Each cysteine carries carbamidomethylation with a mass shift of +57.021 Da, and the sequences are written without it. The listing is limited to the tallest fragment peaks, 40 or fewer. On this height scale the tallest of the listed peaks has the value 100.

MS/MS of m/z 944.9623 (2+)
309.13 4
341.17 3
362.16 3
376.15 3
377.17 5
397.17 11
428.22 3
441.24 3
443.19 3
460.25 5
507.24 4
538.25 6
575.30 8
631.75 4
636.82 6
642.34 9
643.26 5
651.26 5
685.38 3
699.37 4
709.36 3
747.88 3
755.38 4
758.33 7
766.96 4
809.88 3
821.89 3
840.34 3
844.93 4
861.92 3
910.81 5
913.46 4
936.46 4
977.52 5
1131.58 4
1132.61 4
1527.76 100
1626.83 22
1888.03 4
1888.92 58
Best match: FDVPPSDPGTSLVSLSDR (prob. 90%)
Modifications: none; Calculated monoisotopic mass: 1887.9214 Da; Intensity explained: 61%; Backbone bonds with an ion: 4 of 17; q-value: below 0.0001; Species: Akkermansia muciniphila
What each peak is:
- 1527.76: y15
- 1888.92: precursor
- 1626.83: y16
- 397.17: internal-PPSD
- 758.33: b7
- 977.52: y9
- 936.46: precursor-NH3²⁺
- 755.38: y15-H2O²⁺

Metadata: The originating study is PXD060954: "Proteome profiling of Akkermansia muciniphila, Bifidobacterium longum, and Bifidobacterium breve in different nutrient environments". The origin of the sample is Akkermansia muciniphila ATCC BAA-835. The protein sample was treated with trypsin for digestion. Instrument | timsTOF Pro.